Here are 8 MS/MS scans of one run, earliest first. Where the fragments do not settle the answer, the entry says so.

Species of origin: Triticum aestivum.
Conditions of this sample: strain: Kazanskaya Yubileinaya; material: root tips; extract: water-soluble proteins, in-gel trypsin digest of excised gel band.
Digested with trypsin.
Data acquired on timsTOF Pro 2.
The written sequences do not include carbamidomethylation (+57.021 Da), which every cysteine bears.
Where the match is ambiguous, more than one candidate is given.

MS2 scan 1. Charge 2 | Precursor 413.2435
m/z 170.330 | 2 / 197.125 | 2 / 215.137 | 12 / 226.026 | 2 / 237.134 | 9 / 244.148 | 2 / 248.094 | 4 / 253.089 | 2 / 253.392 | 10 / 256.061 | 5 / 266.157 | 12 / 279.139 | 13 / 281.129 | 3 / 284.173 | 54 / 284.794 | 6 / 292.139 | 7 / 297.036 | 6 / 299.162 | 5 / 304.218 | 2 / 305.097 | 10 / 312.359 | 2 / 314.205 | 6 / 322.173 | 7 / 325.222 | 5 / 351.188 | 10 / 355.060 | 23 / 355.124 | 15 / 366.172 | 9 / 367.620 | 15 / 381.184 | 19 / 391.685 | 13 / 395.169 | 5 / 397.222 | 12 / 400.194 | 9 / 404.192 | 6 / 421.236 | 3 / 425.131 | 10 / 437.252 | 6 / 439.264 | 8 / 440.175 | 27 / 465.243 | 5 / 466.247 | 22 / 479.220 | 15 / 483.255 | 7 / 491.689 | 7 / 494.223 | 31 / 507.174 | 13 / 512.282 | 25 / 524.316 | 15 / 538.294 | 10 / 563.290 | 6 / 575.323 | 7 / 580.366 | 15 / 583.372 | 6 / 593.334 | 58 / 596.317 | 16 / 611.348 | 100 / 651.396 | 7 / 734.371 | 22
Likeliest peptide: TLVIDHK
Match probability: 50%
Not ruled out: another sequence or form 50%
Observed mass: 824.472 Da
Peaks accounted for: b2-H2O+ = 197.13, b2+ = 215.14, y2+ = 284.17, b3+ = 314.21, y3-H2O+ = 381.18, internal VIDH = 465.24, y4+ = 512.28, b5-H2O+ = 524.32, y5-H2O+ = 593.33, y5+ = 611.35

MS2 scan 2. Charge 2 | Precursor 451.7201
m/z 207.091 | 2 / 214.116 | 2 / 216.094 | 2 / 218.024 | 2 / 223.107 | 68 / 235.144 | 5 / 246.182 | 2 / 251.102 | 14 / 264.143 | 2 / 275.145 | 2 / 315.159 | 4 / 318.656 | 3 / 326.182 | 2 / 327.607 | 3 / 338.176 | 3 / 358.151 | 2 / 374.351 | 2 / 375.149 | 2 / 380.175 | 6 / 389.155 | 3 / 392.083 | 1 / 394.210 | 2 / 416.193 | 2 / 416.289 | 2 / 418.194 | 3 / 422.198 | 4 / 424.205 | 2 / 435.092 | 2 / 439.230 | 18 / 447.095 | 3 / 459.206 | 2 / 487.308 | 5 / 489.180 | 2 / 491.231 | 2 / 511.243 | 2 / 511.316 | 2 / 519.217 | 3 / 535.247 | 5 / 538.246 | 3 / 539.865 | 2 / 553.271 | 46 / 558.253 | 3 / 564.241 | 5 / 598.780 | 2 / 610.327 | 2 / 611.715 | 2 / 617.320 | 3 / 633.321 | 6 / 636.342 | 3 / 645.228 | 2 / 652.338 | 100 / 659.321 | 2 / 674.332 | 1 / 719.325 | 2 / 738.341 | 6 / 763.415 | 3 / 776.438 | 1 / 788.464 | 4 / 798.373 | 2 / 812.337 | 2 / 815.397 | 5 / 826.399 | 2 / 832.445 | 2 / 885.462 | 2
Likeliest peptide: SYVNTYR
Match probability: 98%
Elemental formula: C40H59N11O13 | Mass error: -4.1 ppm | Backbone bonds with an ion: 5 of 6 | Observed mass: 901.426 Da | Order taken from the database: Y6-R7
Peaks accounted for: internal VN = 214.12, a2+ = 223.11, b2+ = 251.10, y2+ = 338.18, y3-NH3+ = 422.20, y3+ = 439.23, y4+ = 553.27, y5+ = 652.34, y6-NH3+ = 798.37, y6+ = 815.40

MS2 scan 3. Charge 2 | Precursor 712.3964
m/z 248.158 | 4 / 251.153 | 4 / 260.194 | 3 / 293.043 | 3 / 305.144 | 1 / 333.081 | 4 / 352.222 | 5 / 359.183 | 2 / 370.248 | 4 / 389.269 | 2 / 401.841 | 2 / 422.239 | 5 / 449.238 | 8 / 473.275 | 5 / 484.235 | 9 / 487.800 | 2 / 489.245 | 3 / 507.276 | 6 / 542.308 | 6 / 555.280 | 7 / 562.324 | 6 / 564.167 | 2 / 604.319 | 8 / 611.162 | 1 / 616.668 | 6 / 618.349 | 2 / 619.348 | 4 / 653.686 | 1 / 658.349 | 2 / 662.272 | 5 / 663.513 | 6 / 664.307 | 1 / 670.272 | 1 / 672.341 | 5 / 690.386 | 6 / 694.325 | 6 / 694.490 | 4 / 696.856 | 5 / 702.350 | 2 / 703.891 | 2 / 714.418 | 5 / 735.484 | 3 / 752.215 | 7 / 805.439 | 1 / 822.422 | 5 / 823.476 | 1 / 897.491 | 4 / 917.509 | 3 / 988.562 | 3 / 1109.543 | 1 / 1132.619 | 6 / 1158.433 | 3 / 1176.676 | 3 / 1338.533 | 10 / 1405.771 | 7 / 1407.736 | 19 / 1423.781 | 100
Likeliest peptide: RVSQAYVIATSTK
Match probability: 90%
Elemental formula: C62H106N18O20 | Mass error: -3.4 ppm | Backbone bonds with an ion: 4 of 12 | Observed mass: 1422.778 Da | Order taken from the database: R1-A5, Y6-I8, T10-S11, T12-K13
Peaks accounted for: y2+ = 248.16, y5+ = 507.28, b5+ = 542.31, precursor-NH3++ = 703.89, b8+ = 917.51, b9+ = 988.56, precursor+ = 1423.78

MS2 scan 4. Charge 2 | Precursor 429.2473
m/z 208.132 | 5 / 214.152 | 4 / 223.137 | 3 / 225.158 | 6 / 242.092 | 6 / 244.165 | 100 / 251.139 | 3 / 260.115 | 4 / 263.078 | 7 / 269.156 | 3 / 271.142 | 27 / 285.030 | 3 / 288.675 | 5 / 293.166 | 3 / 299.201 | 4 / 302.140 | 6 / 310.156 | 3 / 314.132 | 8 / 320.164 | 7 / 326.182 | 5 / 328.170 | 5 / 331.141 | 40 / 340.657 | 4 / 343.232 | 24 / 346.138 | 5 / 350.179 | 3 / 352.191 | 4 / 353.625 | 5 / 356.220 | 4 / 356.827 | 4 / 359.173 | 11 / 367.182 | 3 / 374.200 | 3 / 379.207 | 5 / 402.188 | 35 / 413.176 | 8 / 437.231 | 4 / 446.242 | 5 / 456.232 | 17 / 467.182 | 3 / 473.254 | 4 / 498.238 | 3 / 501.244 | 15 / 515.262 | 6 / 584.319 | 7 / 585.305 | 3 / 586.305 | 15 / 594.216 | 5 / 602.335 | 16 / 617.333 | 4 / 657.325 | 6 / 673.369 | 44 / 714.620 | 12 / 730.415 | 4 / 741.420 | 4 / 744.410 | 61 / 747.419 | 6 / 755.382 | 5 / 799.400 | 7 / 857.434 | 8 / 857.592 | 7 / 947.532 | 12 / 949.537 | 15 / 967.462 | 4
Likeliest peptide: LAAQMVPK
Match probability: 99%
Elemental formula: C38H68N10O10S | Mass error: -4.7 ppm | Backbone bonds with an ion: 5 of 7 | Observed mass: 856.480 Da | Order taken from the database: Q4-M5, P7-K8
Peaks accounted for: y2+ = 244.17, internal AAQ = 271.14, internal MVP = 328.17, internal AQM = 331.14, y3+ = 343.23, internal QMV = 359.17, b5-NH3+ = 498.24, b5+ = 515.26, y5-NH3+ = 585.31, y5+ = 602.34, y6+ = 673.37, y7+ = 744.41

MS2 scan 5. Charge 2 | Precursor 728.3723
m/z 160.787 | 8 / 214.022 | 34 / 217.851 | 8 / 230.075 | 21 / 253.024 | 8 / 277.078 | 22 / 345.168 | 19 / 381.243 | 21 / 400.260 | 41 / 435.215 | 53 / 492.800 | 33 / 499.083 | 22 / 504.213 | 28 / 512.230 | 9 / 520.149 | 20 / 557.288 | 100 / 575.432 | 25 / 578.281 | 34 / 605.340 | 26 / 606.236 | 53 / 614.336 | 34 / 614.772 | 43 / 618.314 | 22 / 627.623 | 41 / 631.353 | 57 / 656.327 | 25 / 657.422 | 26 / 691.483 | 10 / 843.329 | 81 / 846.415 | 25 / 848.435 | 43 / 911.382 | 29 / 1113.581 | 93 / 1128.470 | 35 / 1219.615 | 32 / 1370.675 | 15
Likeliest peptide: NDLPGLTDTEKPR
Match probability: 90%
Elemental formula: C61H102N18O23 | Mass error: -4.4 ppm | Backbone bonds with an ion: 4 of 12 | Observed mass: 1454.730 Da | Order taken from the database: N1-D2, P4-L6, T7-E10, K11-R13
Peaks accounted for: b2+ = 230.08, internal LPGL = 381.24, y3+ = 400.26, y10++ = 557.29, y7+ = 846.42, y10+ = 1113.58

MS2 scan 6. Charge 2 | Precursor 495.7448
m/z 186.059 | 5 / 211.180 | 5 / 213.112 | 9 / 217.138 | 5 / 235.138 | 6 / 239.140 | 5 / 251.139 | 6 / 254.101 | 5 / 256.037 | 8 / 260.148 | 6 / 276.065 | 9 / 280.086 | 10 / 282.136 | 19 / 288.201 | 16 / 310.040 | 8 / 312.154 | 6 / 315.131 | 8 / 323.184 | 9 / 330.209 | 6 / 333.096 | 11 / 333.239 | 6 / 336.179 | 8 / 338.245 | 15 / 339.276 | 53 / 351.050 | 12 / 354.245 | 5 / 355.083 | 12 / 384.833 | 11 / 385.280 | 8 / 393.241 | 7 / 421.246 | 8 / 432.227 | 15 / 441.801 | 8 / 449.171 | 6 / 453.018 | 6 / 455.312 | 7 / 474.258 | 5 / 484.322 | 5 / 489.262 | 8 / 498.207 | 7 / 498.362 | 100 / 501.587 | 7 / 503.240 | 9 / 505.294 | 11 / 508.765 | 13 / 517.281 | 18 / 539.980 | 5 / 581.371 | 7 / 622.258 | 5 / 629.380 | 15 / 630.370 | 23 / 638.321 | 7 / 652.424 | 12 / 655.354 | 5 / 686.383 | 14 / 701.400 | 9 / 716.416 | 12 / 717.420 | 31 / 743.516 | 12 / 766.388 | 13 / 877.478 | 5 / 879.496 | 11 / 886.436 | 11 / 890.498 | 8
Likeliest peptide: NCSPLMLR
Match probability: 90%
Elemental formula: C40H71N13O12S2 | Mass error: -3.6 ppm | Backbone bonds with an ion: 3 of 7 | Observed mass: 989.475 Da | Order taken from the database: N1-C2, P4-M6, L7-R8
Peaks accounted for: y2+ = 288.20, y5+ = 629.38, y6+ = 716.42

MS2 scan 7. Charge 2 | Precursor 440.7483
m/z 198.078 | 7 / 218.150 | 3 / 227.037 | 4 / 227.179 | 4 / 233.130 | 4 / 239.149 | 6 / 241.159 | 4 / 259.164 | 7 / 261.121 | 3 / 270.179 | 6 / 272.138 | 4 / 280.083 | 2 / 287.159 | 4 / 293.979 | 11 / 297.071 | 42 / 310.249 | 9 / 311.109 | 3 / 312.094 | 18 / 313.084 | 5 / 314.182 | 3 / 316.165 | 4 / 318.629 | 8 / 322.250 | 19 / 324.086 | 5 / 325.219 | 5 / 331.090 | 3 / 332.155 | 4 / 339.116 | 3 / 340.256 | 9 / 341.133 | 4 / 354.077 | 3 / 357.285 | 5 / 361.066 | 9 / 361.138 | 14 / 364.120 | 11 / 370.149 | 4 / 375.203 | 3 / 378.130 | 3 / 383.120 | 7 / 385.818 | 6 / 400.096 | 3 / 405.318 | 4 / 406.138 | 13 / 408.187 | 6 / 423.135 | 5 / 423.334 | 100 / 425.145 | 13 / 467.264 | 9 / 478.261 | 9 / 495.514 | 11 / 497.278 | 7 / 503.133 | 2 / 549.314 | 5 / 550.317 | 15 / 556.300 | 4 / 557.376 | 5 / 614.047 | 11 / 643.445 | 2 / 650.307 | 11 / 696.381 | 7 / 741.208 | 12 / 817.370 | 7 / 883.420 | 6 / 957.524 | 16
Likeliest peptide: AIFAPYAK
Match probability: 90%
Elemental formula: C44H65N9O10 | Mass error: -3.8 ppm | Backbone bonds with an ion: 4 of 7 | Observed mass: 879.482 Da | Order taken from the database: A1-I2, P5-Y6, A7-K8
Peaks accounted for: y2+ = 218.15, b3-H2O+ = 314.18, y4+ = 478.26, y5+ = 549.31, y6+ = 696.38

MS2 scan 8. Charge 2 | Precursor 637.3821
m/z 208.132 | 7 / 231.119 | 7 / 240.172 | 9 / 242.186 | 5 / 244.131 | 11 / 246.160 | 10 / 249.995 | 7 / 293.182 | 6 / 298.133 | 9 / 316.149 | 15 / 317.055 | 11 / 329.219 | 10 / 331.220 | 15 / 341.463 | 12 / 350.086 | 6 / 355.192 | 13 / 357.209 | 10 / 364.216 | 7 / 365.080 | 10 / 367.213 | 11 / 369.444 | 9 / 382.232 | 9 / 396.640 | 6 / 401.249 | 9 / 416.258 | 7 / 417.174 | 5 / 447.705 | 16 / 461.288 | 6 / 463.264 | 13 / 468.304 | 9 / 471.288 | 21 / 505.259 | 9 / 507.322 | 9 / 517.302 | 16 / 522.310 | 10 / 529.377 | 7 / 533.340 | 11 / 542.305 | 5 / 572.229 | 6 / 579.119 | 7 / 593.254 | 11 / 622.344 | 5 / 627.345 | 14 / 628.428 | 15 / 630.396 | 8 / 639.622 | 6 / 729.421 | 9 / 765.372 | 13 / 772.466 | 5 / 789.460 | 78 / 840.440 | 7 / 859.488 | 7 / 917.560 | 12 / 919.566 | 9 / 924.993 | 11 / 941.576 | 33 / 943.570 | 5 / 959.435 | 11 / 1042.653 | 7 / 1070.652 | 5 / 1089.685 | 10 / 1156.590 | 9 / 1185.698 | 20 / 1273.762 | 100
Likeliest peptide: SVGIKPVFLTGR
Match probability: 90%
Elemental formula: C59H100N16O15 | Mass error: -4.5 ppm | Backbone bonds with an ion: 4 of 11 | Observed mass: 1272.750 Da | Order taken from the database: S1-G3, P6-L9, T10-R12
Peaks accounted for: b3+ = 244.13, a4+ = 329.22, b4+ = 357.21, b9++ = 471.29, y7+ = 789.46, y8+ = 917.56, b9+ = 941.58, y10-NH3+ = 1070.65, precursor+ = 1273.76